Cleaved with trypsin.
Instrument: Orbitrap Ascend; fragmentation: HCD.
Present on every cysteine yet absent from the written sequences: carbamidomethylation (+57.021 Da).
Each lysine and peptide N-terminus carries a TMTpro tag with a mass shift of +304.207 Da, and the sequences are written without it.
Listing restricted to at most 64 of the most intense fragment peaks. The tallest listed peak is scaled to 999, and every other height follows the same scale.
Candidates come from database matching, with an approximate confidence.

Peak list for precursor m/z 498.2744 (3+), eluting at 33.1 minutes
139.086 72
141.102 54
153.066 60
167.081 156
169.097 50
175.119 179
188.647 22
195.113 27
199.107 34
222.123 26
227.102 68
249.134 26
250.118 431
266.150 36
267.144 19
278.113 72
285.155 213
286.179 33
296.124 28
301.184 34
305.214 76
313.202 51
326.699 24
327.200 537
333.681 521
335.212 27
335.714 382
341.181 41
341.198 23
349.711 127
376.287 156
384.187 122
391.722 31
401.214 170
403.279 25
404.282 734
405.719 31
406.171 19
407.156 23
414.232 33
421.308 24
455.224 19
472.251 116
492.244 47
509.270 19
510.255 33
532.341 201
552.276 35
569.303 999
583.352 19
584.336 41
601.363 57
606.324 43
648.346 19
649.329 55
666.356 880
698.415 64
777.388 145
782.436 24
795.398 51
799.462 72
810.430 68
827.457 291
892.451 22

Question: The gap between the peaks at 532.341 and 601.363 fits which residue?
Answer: The difference is 69.022, which corresponds to serine (S) with dehydration, residue mass 69.021.

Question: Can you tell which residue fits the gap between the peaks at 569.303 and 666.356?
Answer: With a residue mass of 97.053, proline (P) matches the gap of 97.053.

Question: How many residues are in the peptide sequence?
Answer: Its length is 11 residues.

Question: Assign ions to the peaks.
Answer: 139.086 int. S[Dehydrated]P-CO, 141.102 int. PA-CO, 167.081 int. S[Dehydrated]P, 169.097 int. PA, 175.119 y1, 195.113 int. PP, 199.107 int. PE-CO, 227.102 int. PE, 266.150 int. PPA, 278.113 int. S[Dehydrated]PE-H2O, 285.155 y5++, 296.124 int. S[Dehydrated]PE, 305.214 whole tag, 333.681 y6++, 376.287 a1, 384.187 y3-NH3, 401.214 y3, 404.282 b1, 455.224 y4-NH3, 472.251 y4, 492.244 int. PEPPA, 532.341 b2, 552.276 y5-NH3, 569.303 y5, 583.352 b3-H2O, 584.336 b3-NH3, 601.363 b3, 648.346 y6-H2O, 649.329 y6-NH3, 666.356 y6, 698.415 b4, 777.388 y7-H2O, 795.398 y7, 799.462 a5, 810.430 b5-NH3, 827.457 b5, 892.451 y8

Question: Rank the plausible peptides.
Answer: VQS[Dehydrated]PEPPAPER (90%)

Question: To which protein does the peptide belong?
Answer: Protein scribble homolog (SCRIB, Q14160), residues 1473 to 1483.